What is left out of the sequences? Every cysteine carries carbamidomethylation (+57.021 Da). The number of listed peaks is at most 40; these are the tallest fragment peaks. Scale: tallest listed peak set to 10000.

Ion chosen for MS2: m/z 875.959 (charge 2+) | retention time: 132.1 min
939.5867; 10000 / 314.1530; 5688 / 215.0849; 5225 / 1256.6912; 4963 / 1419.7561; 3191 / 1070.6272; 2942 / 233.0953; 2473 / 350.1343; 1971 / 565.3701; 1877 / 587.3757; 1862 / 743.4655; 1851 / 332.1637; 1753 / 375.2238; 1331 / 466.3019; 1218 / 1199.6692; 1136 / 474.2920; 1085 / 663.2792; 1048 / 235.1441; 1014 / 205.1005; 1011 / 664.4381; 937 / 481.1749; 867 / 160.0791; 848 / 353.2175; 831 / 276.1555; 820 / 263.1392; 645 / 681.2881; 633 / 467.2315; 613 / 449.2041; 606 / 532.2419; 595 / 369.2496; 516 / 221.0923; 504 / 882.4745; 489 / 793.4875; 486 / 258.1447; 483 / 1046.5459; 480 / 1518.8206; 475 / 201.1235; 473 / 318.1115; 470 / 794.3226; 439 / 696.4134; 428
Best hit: MTVYGEMPVGVLVVEK (99%)
Modified residues: none
Matched intensity: 92%
Cleavages seen: 11 of 15
Protein's organism: Aquifex aeolicus
Precursor neutral mass: 1749.903 Da
Stretches of unproven order: M1-T2, P8-V9, G10-V11, E15-K16
Annotated peaks: y2 (276.1555), y3 (375.2238), y4 (474.2920), y5 (587.3757), y7 (743.4655), y9 (939.5867), y10 (1070.6272), y11 (1199.6692), y12 (1256.6912), y13 (1419.7561), y14 (1518.8206), b2 (233.0953), b3 (332.1637), b6 (681.2881), y2-H2O (258.1447), b2-H2O (215.0849), b3-H2O (314.1530), b6-H2O (663.2792), b7-H2O (794.3226), a2 (205.1005), internal TV (201.1235), internal YG (221.0923), internal VY-CO (235.1441), internal VY (263.1392), internal GEM (318.1115), internal YGE (350.1343), internal PVGV (353.2175), internal VGVL (369.2496), internal VYGE (449.2041), internal PVGVL (466.3019), internal YGEM (481.1749), internal PVGVLV (565.3701)

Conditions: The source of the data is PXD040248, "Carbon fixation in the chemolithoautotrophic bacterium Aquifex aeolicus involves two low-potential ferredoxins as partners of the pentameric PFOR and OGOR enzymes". Sample species: Aquifex aeolicus. The sample: strain: VF5; material: cells; medium: SME mineral medium with thiosulfate under H2/CO2; time: late exponential phase; extract: total protein extract (5% SDS), S-Trap digestion. Proteins were cut into peptides with trypsin. Instrument and fragmentation method: Q Exactive, HCD.